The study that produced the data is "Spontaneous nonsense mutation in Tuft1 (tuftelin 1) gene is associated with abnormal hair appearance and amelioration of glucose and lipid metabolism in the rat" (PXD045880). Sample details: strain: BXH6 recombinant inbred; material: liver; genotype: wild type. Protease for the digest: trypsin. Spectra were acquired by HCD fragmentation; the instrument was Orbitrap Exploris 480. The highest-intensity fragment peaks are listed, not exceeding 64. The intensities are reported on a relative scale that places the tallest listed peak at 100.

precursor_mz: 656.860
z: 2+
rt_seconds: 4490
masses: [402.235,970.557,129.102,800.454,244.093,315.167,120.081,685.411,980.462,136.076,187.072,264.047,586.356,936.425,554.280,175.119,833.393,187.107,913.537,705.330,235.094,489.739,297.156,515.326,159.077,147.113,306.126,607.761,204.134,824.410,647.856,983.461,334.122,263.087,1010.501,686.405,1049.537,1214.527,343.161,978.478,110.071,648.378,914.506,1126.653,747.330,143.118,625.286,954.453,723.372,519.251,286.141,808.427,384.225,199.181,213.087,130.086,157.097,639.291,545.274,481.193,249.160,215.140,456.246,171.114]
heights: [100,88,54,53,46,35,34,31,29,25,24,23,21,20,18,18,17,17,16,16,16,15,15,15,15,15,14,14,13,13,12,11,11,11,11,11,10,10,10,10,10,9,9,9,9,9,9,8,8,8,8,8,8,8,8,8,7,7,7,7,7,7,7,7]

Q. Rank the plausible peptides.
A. GEGVGIDVALPTGK, 99%

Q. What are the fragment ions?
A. {"129.10": "y_1-H2O", "130.09": "y_1-NH3", "143.12": "internal GI-CO", "147.11": "y_1", "157.10": "internal GV", "159.08": "a_2", "171.11": "internal GI", "187.07": "b_2", "187.11": "y_2-NH3", "204.13": "y_2", "244.09": "b_3", "286.14": "internal EGV", "315.17": "a_4", "343.16": "b_4", "384.23": "y_4-H2O", "402.24": "y_4", "586.36": "y_6", "647.86": "p-H2O^2+", "800.45": "y_8", "913.54": "y_9", "970.56": "y_10", "1126.65": "y_12"}

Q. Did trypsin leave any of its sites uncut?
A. No, none.